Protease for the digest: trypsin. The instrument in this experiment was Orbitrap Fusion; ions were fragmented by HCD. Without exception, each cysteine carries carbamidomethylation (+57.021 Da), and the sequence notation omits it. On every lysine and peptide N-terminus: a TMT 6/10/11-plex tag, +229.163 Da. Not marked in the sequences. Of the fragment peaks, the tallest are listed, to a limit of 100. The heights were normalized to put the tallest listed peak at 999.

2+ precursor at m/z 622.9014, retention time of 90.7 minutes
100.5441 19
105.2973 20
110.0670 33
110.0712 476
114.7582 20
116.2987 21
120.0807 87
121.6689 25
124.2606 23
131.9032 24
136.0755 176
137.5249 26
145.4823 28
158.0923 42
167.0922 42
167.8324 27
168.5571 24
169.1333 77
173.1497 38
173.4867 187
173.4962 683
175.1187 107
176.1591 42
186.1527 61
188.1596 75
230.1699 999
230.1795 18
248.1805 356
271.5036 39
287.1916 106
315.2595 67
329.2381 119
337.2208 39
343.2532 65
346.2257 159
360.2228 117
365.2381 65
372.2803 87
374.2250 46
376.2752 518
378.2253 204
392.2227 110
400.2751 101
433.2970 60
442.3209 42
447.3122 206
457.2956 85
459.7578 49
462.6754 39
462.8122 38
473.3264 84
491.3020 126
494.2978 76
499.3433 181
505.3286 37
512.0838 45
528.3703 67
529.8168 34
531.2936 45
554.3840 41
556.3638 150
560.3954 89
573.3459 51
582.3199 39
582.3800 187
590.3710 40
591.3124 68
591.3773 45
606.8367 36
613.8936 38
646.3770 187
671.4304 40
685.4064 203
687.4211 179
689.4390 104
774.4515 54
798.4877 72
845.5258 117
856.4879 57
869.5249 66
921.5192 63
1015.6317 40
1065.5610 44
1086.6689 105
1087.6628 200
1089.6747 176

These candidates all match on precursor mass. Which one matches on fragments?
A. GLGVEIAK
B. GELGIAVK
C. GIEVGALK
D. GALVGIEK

A, sequence GLGVEIAK.

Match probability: 99%
Fragment matches: cleaved tag = 230.1699, b1 = 287.1916, a2 = 372.2803, y1 = 376.2752, b2 = 400.2751, y2 = 447.3122, b3 = 457.2956, a4 = 528.3703, b4 = 556.3638, y3 = 560.3954, precursor-H2O²⁺ = 613.8936, y4-H2O = 671.4304, b5 = 685.4064, y4 = 689.4390, b6 = 798.4877, y6 = 845.5258, b7 = 869.5249